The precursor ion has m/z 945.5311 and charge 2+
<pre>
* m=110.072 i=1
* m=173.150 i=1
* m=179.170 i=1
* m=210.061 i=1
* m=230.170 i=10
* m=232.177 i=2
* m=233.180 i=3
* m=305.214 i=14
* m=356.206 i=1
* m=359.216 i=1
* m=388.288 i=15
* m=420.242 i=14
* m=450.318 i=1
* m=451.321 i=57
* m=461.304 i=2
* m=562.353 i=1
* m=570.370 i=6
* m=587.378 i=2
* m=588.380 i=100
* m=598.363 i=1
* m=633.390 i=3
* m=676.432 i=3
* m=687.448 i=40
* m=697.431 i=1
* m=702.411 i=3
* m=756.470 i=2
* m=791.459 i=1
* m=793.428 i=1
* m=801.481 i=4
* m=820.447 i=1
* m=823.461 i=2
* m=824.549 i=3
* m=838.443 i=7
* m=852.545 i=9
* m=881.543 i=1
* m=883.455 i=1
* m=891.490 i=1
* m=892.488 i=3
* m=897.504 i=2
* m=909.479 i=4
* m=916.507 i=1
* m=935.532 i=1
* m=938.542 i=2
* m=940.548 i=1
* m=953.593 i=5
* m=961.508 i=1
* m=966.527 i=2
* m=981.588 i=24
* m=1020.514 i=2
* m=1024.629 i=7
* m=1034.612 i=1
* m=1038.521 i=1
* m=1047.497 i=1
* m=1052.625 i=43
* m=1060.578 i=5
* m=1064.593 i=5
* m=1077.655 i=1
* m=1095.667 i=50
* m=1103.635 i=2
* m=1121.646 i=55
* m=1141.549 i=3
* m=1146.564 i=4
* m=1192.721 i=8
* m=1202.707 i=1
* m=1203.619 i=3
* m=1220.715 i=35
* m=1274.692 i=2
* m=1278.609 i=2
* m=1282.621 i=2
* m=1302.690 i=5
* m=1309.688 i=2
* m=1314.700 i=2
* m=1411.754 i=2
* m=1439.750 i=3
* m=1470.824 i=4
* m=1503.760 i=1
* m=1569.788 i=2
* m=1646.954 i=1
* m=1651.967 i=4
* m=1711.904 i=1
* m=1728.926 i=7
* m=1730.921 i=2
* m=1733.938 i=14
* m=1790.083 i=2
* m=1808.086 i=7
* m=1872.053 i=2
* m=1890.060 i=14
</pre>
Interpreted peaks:
m/z 588.38: y2
m/z 451.32: y1
m/z 1052.63: b4
m/z 687.45: y3
m/z 981.59: b3
m/z 305.21: tag ion
m/z 420.24: b1
m/z 1890.06: prec
m/z 852.55: b2
m/z 838.44: y4
m/z 1024.63: a4
m/z 570.37: y2-H2O
m/z 953.59: a3
m/z 1302.69: b6
m/z 909.48: y5
m/z 1470.82: y7
m/z 1203.62: b5
m/z 824.55: a2
m/z 1439.75: b7
m/z 633.39: internal-K[TMTpro]EA
m/z 1274.69: a6
m/z 1411.75: a7
m/z 1020.51: y6-H2O
m/z 110.07: imm(H)
m/z 1034.61: b4-H2O
m/z 562.35: internal-K[TMTpro]E
m/z 1038.52: y6
Possible peptides:
  [TMTpro]-DK[TMTpro]EAC[Trioxidation]VHK[TMTpro] (confidence 90%)
Modifications: a TMTpro tag on the N-terminus, a TMTpro tag on K2, trioxidation on C5 and a TMTpro tag on K8 | Formula: C62[13C]21H139N15[15N]6O25S | Monoisotopic mass: 1889.0498 Da | Intensity explained: 56% | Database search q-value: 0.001 | Protein match: Serotransferrin (TF, P02787) | Location: 611-618 | Taxon: Homo sapiens | Residues the ladder does not order: none

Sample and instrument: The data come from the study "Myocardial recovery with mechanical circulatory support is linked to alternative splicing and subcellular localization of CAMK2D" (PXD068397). The sample under study is from Homo sapiens. Peptides were generated by digestion with trypsin. The instrument was Q Exactive HF-X. Processing: isotope clusters collapsed and converted to charge 1; other peaks left as measured.